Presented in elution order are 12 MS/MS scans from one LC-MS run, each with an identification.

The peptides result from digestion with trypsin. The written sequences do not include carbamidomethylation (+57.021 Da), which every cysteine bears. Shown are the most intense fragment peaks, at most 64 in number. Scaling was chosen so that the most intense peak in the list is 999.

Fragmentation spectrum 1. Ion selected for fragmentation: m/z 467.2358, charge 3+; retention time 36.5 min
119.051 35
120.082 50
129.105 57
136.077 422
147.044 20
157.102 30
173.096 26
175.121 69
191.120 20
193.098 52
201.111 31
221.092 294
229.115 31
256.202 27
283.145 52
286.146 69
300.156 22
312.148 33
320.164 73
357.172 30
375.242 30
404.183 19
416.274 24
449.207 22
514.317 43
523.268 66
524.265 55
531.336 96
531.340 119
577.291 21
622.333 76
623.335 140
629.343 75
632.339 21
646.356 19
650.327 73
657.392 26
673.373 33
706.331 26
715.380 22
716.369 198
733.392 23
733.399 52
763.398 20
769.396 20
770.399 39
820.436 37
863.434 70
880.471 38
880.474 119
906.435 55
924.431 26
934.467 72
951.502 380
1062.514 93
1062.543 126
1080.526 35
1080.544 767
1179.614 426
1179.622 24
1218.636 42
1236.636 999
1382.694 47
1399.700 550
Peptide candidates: {"YGVEAFSDSLRR": "99%"}
Residues the ladder does not order: S9-R11
Assigned peaks: y_1 (175.121); y_4 (531.336); y_5 (646.356); y_6 (733.392); y_7 (880.471); y_8 (951.502); y_9 (1080.544); y_10 (1179.614); y_11 (1236.636); b_2 (221.092); b_3 (320.164); b_4 (449.207); y_4-NH3 (514.317); y_5-NH3 (629.343); y_6-H2O (715.380); y_6-NH3 (716.369); y_7-NH3 (863.434); y_8-NH3 (934.467); y_9-H2O (1062.543); y_11-H2O (1218.636); a_2 (193.098); prec (1399.700); int(VE) (229.115); int(VEA) (300.156); int(GVEA) (357.172); imm. F (120.082); imm. Y (136.077)

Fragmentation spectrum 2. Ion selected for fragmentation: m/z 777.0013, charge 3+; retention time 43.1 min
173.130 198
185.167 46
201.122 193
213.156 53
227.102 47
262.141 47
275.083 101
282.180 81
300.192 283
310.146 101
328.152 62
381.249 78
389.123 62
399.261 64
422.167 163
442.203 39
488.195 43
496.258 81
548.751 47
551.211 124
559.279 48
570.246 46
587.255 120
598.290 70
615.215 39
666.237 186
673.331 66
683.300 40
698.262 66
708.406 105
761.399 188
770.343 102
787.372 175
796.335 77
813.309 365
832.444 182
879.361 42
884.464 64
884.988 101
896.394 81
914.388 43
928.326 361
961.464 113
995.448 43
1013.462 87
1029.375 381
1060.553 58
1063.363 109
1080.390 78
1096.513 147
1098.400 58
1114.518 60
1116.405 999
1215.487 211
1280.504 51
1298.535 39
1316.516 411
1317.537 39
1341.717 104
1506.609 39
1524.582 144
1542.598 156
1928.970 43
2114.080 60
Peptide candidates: {"TVVVNCNPETVSTDFDECDK": "99%"}
Residues the ladder does not order: T1-V2, N5-C6, P8-E9, D19-K20
Assigned peaks: y_2 (262.141); y_3 (422.167); y_4 (551.211); y_5 (666.237); y_6 (813.309); y_7 (928.326); y_8 (1029.375); y_9 (1116.405); y_10 (1215.487); y_11 (1316.516); y_13 (1542.598); b_2 (201.122); b_3 (300.192); b_4 (399.261); b_6 (673.331); b_7 (787.372); b_9 (1013.462); b_10 (1114.518); y_9-H2O (1098.400); y_11-H2O (1298.535); y_13-H2O (1524.582); b_3-H2O (282.180); b_4-H2O (381.249); b_7-NH3 (770.343); b_9-H2O (995.448); b_10-H2O (1096.513); a_2 (173.130); int(PE) (227.102); int(NC) (275.083); int(PET) (328.152); int(NCN) (389.123); int(VNCN) (488.195); y_11+i (1317.537)

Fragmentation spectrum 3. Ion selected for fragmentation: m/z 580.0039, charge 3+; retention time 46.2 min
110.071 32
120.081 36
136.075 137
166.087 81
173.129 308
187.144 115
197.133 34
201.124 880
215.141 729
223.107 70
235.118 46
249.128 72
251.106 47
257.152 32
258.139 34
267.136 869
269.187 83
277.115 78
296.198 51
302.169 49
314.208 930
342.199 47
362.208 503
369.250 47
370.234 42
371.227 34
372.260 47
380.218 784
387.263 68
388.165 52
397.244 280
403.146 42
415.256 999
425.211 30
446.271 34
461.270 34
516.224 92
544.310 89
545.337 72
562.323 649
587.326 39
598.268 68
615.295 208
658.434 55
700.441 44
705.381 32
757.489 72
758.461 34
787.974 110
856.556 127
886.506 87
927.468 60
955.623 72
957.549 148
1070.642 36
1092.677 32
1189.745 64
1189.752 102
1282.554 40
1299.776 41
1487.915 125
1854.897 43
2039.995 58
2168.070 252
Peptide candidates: {"YSGLQPHVVVLVATVR": "90%"}
Residues the ladder does not order: G3-Q5, A13-R16
Assigned peaks: y_4 (446.271); y_5 (545.337); y_6 (658.434); y_7 (757.489); y_8 (856.556); y_9 (955.623); y_10 (1092.677); y_11 (1189.745); y_14 (1487.915); y_15^2 (787.974); b_2 (251.106); y_2-NH3 (257.152); y_7-H2O^2 (370.234); y_12-H2O (1299.776); a_2 (223.107); imm. H (110.071); imm. Y (136.075)

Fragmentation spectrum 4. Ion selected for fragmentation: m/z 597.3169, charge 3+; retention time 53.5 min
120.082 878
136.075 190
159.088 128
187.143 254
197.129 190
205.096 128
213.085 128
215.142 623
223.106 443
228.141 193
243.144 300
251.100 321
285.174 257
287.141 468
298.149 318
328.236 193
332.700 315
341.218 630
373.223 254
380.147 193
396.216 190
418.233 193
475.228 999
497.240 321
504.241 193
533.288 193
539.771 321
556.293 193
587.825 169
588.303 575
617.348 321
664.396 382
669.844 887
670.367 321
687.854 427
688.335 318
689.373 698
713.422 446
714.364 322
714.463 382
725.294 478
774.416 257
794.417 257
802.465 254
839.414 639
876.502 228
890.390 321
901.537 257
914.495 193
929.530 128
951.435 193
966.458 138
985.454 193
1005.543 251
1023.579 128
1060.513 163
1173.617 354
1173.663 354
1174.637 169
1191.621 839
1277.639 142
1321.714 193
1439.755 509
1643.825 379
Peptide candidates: {"IEINFPAEYPFKPPK": "85%"}
Residues the ladder does not order: I1-E2, I3-F5, P10-K12
Assigned peaks: y_3 (341.218); y_6 (713.422); y_7 (876.502); y_8 (1005.543); y_10 (1173.617); y_13^2 (774.416); b_5 (617.348); b_6 (714.364); b_8 (914.495); b_14 (1643.825); b_9-NH3 (1060.513); a_2 (215.142); a_3 (328.236); int(PFK) (373.223); int(EINF) (504.241); imm. F (120.082); imm. Y (136.075); y_10+i (1174.637)

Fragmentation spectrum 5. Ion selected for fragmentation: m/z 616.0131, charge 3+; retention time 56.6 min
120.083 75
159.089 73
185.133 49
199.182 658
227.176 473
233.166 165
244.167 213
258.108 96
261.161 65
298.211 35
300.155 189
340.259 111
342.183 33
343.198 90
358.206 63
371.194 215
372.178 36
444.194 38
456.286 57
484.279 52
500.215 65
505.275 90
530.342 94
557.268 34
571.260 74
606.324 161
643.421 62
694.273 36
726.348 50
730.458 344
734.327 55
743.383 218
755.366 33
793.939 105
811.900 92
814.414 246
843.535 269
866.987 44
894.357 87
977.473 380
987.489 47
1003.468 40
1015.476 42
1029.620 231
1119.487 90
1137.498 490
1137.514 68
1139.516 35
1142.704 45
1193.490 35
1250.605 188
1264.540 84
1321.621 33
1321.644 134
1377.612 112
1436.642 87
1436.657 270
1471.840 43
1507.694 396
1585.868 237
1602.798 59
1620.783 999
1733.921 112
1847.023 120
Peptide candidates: {"IFNTNNLWISLGAVKR": "99%"}
Residues the ladder does not order: T4-N6, G12-R16
Assigned peaks: y_5 (530.342); y_6 (643.421); y_7 (730.458); y_8 (843.535); y_9 (1029.620); y_10 (1142.704); y_13 (1471.840); y_14 (1585.868); y_15^2 (866.987); b_2 (261.161); y_4-NH3 (456.286); a_2 (233.166); imm. F (120.083)

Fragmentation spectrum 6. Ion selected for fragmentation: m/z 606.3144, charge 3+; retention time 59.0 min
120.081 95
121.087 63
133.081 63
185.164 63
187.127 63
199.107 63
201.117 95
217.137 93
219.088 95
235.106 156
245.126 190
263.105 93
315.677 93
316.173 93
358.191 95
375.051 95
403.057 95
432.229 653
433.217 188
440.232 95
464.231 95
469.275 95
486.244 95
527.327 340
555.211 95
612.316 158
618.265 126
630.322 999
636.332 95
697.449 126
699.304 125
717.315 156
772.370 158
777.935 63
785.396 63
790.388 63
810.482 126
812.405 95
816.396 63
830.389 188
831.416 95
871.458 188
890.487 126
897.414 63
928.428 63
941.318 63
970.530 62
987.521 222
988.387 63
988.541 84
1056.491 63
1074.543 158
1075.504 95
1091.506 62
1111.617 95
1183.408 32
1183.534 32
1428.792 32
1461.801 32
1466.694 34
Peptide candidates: {"LVEQCSLPFLPTPMGK": "90%"}
Residues the ladder does not order: L1-S6, P11-T12, P13-K16
Assigned peaks: y_4 (432.229); y_6 (630.322); y_6^2 (315.677); y_8 (890.487); y_9 (987.521); b_6 (717.315); b_7 (830.389); b_9 (1074.543); y_6-H2O (612.316); y_9-NH3 (970.530); b_6-H2O (699.304); b_7-H2O (812.405); b_9-H2O (1056.491); a_2 (185.164); int(PT) (199.107); int(PF-CO) (217.137); int(PF) (245.126); imm. F (120.081); y_9+i (988.541)

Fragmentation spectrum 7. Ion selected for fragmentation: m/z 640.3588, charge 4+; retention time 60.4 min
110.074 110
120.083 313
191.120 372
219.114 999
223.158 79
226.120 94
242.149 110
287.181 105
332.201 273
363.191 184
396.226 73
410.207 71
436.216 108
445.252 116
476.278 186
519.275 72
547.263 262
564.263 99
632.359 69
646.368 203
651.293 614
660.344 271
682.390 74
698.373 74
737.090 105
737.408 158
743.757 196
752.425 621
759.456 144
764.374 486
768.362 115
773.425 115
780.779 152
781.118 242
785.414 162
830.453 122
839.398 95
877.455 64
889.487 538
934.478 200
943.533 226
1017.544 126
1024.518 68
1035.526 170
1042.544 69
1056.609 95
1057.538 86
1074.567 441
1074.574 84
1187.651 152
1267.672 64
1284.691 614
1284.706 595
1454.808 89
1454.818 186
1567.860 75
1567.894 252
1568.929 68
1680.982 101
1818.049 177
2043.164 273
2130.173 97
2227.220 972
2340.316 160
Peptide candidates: {"FALPSPQHILGLPIGQHIYLSTR": "99%"}
Residues the ladder does not order: F1-A2, P6-Q7, G11-L12, I18-Y19, S21-R23
Assigned peaks: y_3 (363.191); y_4 (476.278); y_6 (752.425); y_7 (889.487); y_7^2 (445.252); y_8 (1017.544); y_9 (1074.567); y_10 (1187.651); y_11 (1284.706); y_13 (1454.808); y_14 (1567.894); y_15 (1680.982); y_16 (1818.049); y_18 (2043.164); y_19 (2130.173); y_20 (2227.220); y_21 (2340.316); y_21^3 (780.779); b_2 (219.114); b_3 (332.201); y_9-NH3 (1057.538); y_11-NH3 (1267.672); y_19-H2O^2 (1056.609); a_2 (191.120); int(PQ) (226.120); int(PIGQ) (396.226); int(PSPQ) (410.207); int(PSPQH) (547.263); int(PQHILG) (646.368); int(PSPQHI) (660.344); imm. F (120.083); y_21^3+i (781.118)
Probably mixed in: LQVELDSVTGLLSQSDSK [z=3] - b_2 (242.149); y_5 (564.263); y_6 (651.293); b_6 (698.373); y_7 (764.374); b_7 (785.414); y_8 (877.455); y_9 (934.478); y_10 (1035.526); b_10 (1042.544)

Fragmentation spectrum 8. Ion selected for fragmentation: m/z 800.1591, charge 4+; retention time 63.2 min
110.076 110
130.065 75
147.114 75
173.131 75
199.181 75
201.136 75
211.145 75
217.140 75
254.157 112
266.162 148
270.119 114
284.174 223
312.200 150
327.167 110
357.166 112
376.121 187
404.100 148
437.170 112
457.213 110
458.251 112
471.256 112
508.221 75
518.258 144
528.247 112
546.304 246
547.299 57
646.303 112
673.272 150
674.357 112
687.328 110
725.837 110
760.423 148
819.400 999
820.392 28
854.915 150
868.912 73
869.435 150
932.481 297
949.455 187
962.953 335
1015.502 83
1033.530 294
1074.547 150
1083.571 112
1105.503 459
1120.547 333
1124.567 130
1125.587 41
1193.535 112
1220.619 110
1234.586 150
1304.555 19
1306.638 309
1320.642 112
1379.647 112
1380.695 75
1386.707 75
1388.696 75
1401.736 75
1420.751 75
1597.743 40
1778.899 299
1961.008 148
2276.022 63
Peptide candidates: {"IPFCLQSCVKPLTYAISVSTLGTDYVHK": "90%"}
Residues the ladder does not order: I1-P2, L5-V9, K10-A15, S17-V18, G22-D24, Y25-V26
Assigned peaks: y_1 (147.114); y_2 (284.174); y_4 (546.304); y_7 (819.400); y_8 (932.481); y_9 (1033.530); y_10 (1120.547); y_12 (1306.638); y_25^2 (1420.751); b_2 (211.145); b_4 (518.258); b_9 (1105.503); b_15 (1778.899); y_2-H2O (266.162); y_9-H2O (1015.502); y_13-H2O (1401.736); y_16-H2O^2 (868.912); y_16-NH3^2 (869.435); b_17-H2O (1961.008); b_19-NH3^2 (1074.547); b_20-H2O^2 (1124.567); int(GTDY) (437.170); int(PFCLQ) (646.303); y_4+i (547.299); y_7+i (820.392)

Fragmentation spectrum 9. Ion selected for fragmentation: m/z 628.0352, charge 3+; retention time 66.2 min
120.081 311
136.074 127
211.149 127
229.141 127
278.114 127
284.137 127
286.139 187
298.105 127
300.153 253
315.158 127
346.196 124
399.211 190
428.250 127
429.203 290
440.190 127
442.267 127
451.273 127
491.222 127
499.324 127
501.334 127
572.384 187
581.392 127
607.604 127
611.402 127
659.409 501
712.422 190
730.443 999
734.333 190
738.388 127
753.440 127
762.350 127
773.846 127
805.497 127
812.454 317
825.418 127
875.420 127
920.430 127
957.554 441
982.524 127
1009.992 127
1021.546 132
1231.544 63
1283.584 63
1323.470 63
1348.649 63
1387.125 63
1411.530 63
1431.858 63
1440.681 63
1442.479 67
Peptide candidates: {"LDAVVIGSGIGGLASAAVLAK": "90%"}
Residues the ladder does not order: L1-A3, V5-G9, G12-L13, A17-K21
Assigned peaks: y_5 (501.334); y_6 (572.384); y_7 (659.409); y_8 (730.443); y_11 (957.554); b_3 (300.153); b_4 (399.211); b_9 (812.454); b_11 (982.524); y_8-H2O (712.422); y_10-NH3^2 (442.267); b_12-H2O (1021.546); int(DAV) (286.139); int(IGSG) (315.158)

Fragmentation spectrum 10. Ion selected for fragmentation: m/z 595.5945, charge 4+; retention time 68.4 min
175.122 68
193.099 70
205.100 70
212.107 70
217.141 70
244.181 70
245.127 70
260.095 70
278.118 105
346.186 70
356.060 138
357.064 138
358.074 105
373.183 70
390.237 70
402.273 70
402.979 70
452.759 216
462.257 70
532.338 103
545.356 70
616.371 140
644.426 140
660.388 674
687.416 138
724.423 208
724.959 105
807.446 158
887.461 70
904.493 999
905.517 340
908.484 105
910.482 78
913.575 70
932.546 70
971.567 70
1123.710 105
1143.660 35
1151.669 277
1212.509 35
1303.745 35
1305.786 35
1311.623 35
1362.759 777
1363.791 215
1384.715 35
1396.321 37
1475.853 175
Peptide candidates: {"RLQELRELIPNIPFQMLLR": "90%"}
Residues the ladder does not order: R1-I9, P10-N11, M16-L18
Assigned peaks: y_1 (175.122); y_4 (532.338); y_5 (660.388); y_6 (807.446); y_7 (904.493); y_7^2 (452.759); b_9 (1151.669); b_11 (1362.759); b_12 (1475.853); y_7-NH3 (887.461); b_6-NH3^2 (390.237); b_7-NH3 (908.484); b_10-NH3^2 (616.371); int(PF) (245.127); int(PFQ) (373.183)

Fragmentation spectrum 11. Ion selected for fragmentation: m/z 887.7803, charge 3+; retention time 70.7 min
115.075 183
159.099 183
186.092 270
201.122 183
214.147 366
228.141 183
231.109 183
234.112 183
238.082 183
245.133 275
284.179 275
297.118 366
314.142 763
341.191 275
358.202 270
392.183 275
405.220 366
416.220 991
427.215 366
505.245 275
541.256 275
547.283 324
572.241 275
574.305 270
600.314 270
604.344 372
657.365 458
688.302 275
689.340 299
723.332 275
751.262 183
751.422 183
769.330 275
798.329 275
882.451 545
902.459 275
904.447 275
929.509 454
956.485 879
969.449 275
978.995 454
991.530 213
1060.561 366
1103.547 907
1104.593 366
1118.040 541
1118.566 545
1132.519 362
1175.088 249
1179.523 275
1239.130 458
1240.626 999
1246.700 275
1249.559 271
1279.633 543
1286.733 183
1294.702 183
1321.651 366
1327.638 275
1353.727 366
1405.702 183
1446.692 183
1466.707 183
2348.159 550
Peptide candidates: {"NAQLDYVDLYIIHFPMALQPGDK": "99%"}
Residues the ladder does not order: N1-A2, D8-I11, P15-A17, L18-Q19, P20-K23
Assigned peaks: y_4 (416.220); y_6 (657.365); y_9 (956.485); y_10 (1103.547); y_11 (1240.626); y_12 (1353.727); y_16^2 (929.509); y_17^2 (978.995); y_18^2 (1060.561); y_19^2 (1118.040); y_20 (2348.159); b_2 (186.092); b_3 (314.142); b_4 (427.215); b_3-NH3 (297.118); b_6-NH3 (688.302); b_22-NH3^2 (1249.559); int(FP) (245.133); int(LDY) (392.183)

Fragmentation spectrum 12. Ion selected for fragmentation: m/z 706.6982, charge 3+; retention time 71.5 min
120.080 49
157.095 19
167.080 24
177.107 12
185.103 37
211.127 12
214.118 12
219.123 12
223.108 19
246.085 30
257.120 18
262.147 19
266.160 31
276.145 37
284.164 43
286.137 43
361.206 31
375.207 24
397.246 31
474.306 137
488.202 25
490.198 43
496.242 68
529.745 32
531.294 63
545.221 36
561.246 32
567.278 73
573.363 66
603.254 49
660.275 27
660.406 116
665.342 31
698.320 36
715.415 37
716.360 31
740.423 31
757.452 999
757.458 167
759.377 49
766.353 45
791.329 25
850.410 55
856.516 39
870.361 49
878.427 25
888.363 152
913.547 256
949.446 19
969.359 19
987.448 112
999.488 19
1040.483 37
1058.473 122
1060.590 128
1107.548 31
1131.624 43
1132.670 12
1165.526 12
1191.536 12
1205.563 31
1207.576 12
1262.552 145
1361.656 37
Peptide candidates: {"EGVLDAMGDVAFGVPSVIVSR": "99%"}
Residues the ladder does not order: E1-V3, L4-D9, S20-R21
Assigned peaks: y_2 (262.147); y_3 (361.206); y_4 (474.306); y_5 (573.363); y_6 (660.406); y_7 (757.458); y_8 (856.516); y_9 (913.547); y_10 (1060.590); y_11 (1131.624); b_3 (286.137); b_9 (888.363); b_10 (987.448); b_11 (1058.473); b_12 (1205.563); b_13 (1262.552); b_14 (1361.656); y_7-NH3 (740.423); b_5-H2O (496.242); b_6-H2O (567.278); b_7-H2O (698.320); b_9-H2O (870.361); b_11-H2O (1040.483); int(GV) (157.095); int(PSVI) (397.246); imm. F (120.080)